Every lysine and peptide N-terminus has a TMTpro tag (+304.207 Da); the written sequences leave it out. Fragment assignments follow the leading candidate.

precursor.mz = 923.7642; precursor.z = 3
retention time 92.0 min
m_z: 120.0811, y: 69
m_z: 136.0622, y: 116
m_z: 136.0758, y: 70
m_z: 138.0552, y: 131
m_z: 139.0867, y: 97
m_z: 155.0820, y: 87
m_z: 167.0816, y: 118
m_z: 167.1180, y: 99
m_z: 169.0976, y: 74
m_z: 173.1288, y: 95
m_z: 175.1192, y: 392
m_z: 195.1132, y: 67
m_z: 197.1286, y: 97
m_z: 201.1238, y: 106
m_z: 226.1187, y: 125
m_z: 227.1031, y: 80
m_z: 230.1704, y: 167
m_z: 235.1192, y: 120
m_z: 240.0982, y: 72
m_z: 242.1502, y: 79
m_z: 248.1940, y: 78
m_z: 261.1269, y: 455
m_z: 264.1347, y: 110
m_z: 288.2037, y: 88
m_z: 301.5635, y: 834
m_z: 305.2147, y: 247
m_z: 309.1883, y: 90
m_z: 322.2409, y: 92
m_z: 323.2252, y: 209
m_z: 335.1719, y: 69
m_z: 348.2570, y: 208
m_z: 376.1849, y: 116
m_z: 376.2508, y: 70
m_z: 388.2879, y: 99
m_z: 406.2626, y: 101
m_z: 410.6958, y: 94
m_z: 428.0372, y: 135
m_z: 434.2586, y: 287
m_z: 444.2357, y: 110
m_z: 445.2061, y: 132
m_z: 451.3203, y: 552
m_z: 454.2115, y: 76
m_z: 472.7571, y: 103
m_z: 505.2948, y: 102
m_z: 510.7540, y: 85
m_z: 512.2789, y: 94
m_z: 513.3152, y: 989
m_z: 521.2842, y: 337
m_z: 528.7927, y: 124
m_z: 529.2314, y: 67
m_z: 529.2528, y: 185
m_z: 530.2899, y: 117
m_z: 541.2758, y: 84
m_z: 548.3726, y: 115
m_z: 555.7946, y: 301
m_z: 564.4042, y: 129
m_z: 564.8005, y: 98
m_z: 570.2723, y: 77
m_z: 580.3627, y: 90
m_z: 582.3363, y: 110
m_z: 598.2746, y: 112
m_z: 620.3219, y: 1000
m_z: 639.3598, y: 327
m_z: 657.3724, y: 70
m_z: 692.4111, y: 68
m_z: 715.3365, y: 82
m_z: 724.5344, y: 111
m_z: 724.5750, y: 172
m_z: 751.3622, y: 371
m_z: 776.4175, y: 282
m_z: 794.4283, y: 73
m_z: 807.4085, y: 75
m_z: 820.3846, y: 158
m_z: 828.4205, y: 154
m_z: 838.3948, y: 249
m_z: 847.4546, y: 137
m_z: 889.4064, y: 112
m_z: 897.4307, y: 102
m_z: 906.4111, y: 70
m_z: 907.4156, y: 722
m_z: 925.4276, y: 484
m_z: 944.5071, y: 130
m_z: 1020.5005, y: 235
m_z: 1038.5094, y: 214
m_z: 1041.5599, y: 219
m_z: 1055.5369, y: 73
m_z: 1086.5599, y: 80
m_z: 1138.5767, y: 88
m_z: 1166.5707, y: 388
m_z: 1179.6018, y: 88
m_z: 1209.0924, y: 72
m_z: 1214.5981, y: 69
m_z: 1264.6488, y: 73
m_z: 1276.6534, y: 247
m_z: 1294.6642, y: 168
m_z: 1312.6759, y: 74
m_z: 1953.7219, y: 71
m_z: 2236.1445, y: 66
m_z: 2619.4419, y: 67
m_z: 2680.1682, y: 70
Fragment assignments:
  175.1192 y1 +R
  288.2037 y2 +L
  513.3152 y4 +PQ
  570.2723 y10++
  434.2586 b1 +E
  505.2948 b2 +A
  620.3219 b3 +D
  751.3622 b4 +M
  838.3948 b5 +S
  925.4276 b6 +S
  1038.5094 b7 +I
  1166.5707 b8 +Q
  582.3363 y5-H3PO4
  639.3598 y6-H3PO4
  776.4175 y7-H3PO4
  847.4546 y8-H3PO4
  944.5071 y9-H3PO4
  472.7571 y9-H3PO4++
  1041.5599 y10-H3PO4
  521.2842 y10-H3PO4++
  564.8005 y11-H3PO4++
  820.3846 b5-H2O
  907.4156 b6-H2O
  1020.5005 b7-H2O
  406.2626 a1
  897.4307 a6
  1138.5767 a8
  167.1180 internal PP-CO
  169.0976 internal PA
  173.1288 internal SI-CO
  195.1132 internal PP
  201.1238 internal SI
  226.1187 internal PQ
  242.1502 internal IQ
  305.2147 tag ion
Suggested sequence: EADMSSIQIPS[Phospho]SPPAHGS[Phospho]PQLR (0.60); or EADMSSIQIPSS[Phospho]PPAHGS[Phospho]PQLR (0.40)
The site of the modification is ambiguous.
Protein match: Serine/threonine-protein phosphatase 6 regulatory subunit 1 (Ppp6r1, Q7TSI3)
Protein positions: 728-749
Taxon: Mus musculus
Measured neutral mass: 2768.271 Da

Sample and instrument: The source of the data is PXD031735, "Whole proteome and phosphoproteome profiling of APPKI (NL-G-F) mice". The specimen is from Mus musculus. Experimental condition: material: brain. Digestion was done with trypsin. Spectra were acquired by HCD fragmentation; the instrument was Q Exactive HF.